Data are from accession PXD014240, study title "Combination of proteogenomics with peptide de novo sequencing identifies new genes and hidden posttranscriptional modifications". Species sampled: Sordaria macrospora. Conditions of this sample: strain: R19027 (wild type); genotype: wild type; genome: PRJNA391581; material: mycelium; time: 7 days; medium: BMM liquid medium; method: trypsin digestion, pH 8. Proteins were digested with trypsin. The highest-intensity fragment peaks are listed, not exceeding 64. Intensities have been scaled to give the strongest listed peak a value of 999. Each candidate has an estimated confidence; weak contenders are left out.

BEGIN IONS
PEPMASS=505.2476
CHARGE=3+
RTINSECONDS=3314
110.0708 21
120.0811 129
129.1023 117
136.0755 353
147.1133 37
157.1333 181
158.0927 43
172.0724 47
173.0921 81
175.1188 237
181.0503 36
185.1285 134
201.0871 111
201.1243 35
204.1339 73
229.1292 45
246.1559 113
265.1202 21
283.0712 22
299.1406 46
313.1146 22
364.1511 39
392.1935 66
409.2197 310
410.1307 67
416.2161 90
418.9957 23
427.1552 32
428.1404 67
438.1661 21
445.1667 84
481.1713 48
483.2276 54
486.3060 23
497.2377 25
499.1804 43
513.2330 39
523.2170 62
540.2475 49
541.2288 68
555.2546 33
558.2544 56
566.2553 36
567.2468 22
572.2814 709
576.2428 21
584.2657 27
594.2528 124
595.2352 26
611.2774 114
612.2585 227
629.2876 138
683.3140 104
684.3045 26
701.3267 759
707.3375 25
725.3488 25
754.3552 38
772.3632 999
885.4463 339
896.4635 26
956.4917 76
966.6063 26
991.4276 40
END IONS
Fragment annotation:
* 136.0755 = imm(Y)
* 157.1333 = internal-LA-CO
* 158.0927 = y1-NH3
* 172.0724 = b2
* 173.0921 = internal-AE-CO
* 175.1188 = y1
* 185.1285 = internal-LA
* 201.0871 = internal-AE
* 229.1292 = y2-NH3
* 246.1559 = y2
* 313.1146 = b4-NH3
* 364.1511 = internal-AEY
* 392.1935 = y3-NH3
* 409.2197 = y3
* 427.1552 = b5-H2O
* 428.1404 = b5-NH3
* 445.1667 = b5
* 540.2475 = b6-H2O
* 541.2288 = b6-NH3
* 555.2546 = y4-NH3
* 558.2544 = b6
* 572.2814 = y4
* 611.2774 = b7-H2O
* 612.2585 = b7-NH3
* 629.2876 = b7
* 683.3140 = y5-H2O
* 684.3045 = y5-NH3
* 701.3267 = y5
* 725.3488 = b8-NH3
* 754.3552 = y6-H2O
* 772.3632 = y6
* 885.4463 = y7
* 956.4917 = y8
Top candidate: NGGTDLALAEYYAR, very high
Chemical formula: C66H100N18O23; Precursor error: +0.1 ppm; Share of listed intensity explained: 80%; Bond coverage: 10 of 13; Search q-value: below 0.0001; From protein: DUF1772-domain-containing protein (SMACR_07758, A0A8S8ZKX4); Taxon: Sordaria macrospora; Stretches of unproven order: N1-G2, G3-D5